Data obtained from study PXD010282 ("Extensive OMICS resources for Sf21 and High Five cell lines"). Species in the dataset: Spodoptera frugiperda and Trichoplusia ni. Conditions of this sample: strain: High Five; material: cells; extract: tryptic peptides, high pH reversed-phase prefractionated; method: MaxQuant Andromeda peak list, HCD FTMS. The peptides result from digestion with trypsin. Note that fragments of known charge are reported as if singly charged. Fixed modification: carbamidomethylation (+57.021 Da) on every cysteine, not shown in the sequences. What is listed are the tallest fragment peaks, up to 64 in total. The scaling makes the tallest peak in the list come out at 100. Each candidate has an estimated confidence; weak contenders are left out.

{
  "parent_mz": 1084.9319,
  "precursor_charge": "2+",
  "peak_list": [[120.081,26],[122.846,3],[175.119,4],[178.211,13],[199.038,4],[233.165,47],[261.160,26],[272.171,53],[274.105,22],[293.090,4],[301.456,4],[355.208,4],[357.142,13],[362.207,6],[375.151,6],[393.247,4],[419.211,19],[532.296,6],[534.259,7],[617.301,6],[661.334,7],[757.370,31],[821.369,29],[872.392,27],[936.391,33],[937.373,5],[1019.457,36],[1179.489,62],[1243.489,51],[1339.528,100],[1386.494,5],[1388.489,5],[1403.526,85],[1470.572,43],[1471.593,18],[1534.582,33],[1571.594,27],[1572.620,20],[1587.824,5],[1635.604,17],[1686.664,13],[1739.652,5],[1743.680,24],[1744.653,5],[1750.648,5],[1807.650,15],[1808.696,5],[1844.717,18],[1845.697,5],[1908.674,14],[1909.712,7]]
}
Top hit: FLTGDTMCCFDCELM(ox)PR
Estimated probability: 99%
Modifications: oxidation on M15 | Chemical formula: C89H137N23O30S5 | Error: -0.6 ppm | Share of listed intensity explained: 82% | Order taken from the database: F1-L2, G4-D5, C9-F10
Annotation: 175.12 [y1], 272.17 [y2], 419.21 [y3], 532.30 [y4], 661.33 [y5], 821.37 [y6], 936.39 [y7], 1243.49 [y9], 1403.53 [y10], 1534.58 [y11], 1635.60 [y12], 1807.65 [y14], 1908.67 [y15], 261.16 [b2], 362.21 [b3], 534.26 [b5], 1750.65 [b14], 355.21 [y3-CH4SO], 757.37 [y6-CH4SO], 872.39 [y7-CH4SO], 1019.46 [y8-CH4SO], 1179.49 [y9-CH4SO], 1339.53 [y10-CH4SO], 1386.49 [y10-NH3], 1470.57 [y11-CH4SO], 1844.72 [y15-CH4SO], 617.30 [b6-H2O], 233.17 [a2], 274.11 [TGD internal], 375.15 [TGDT internal], 120.08 [immonium F]